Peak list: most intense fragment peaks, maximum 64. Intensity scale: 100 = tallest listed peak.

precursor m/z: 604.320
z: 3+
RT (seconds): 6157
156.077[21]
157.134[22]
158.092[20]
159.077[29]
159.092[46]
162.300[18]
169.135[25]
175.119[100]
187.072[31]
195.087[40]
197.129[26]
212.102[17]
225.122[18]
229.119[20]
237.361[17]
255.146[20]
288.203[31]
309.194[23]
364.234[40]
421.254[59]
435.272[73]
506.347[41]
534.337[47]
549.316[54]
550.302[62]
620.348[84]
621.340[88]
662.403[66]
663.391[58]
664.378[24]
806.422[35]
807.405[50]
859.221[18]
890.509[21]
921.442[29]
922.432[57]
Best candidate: LLHGIQLDDGEANFLR
Probability: 99%
Molecular formula: C80H127N23O25; Theoretical neutral mass: 1809.9373 Da; Intensity explained: 57%; Cleavages seen: 11 of 15; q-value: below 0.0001; Protein's organism: Cupriavidus metallidurans; Neutral mass: 1809.938 Da; Residues whose order the peaks leave open: L1-H3, L7-D8, G10-E11
Interpreted peaks:
- 158.092: y1-NH3
- 159.077: GE-CO internal
- 175.119: y1
- 187.072: GE internal
- 195.087: HG internal
- 229.119: LD internal
- 288.203: y2
- 364.234: b3
- 421.254: b4
- 435.272: y3
- 506.347: a5
- 534.337: b5
- 549.316: y4
- 620.348: y5
- 662.403: b6
- 806.422: y7
- 890.509: b8
- 921.442: y8

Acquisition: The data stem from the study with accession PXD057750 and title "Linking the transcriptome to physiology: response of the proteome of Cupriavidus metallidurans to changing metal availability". The biological material was derived from Cupriavidus metallidurans CH34. Recorded for this sample: medium: Tris-buffered mineral salt medium with sodium gluconate. enzyme=trypsin. Setup: Orbitrap Exploris 480, HCD.